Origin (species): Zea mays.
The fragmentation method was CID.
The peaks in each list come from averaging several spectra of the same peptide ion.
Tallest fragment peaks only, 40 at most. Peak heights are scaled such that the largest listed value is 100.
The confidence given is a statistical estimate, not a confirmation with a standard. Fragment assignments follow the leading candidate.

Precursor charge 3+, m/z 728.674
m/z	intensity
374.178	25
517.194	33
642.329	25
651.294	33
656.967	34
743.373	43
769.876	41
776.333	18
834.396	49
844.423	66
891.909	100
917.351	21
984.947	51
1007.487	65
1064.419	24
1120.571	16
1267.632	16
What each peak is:
517.194 → b5
642.329 → y5
656.967 → y16^3+
743.373 → y6
769.876 → y13^2+
834.396 → y14^2+
844.423 → y7
891.909 → y15^2+
917.351 → b9
984.947 → y16^2+
1007.487 → y8
1064.419 → b10
1120.571 → y9
1267.632 → y10
Rank 1: SGAWDEN[+0.9840]GVFIYTTLNHMK
P(correct): 0.99
Chemical formula: C98H142N24O31S; Calculated monoisotopic mass: 2182.9994 Da; Cleavages seen: 10 of 18; Stretches of unproven order: S1-A3, N7-V9, L15-K19